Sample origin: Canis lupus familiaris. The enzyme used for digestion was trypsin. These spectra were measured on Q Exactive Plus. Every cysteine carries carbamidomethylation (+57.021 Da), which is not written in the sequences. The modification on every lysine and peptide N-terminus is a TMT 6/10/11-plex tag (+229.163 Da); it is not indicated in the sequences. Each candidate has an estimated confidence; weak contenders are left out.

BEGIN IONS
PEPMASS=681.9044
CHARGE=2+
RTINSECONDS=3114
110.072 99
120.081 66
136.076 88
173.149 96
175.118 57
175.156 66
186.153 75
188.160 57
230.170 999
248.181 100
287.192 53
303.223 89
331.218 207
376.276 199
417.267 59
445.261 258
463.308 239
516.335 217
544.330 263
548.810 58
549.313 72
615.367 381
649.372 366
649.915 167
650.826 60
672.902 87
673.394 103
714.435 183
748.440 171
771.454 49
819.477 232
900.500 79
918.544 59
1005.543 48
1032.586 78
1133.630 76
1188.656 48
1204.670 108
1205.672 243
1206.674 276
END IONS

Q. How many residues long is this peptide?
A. Residue count: 9.

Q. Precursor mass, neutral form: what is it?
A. Subtract 1.00728 from the m/z and multiply the result by 2: 1361.794 Da.

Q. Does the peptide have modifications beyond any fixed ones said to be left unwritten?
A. No, none.

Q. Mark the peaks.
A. {"whole tag": 230.170, "a1": 303.223, "b1": 331.218, "y1": 376.276, "a2": 417.267, "b2": 445.261, "y2": 463.308, "a3": 516.335, "b3": 544.330, "b4": 615.367, "y4": 649.372, "parent-H2O++": 672.902, "parent-NH3++": 673.394, "b5": 714.435, "y5": 748.440, "b6": 771.454, "y6": 819.477, "b7": 900.500, "y7": 918.544, "y8": 1032.586}

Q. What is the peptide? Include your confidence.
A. TNVAVGESK
Match probability: 99%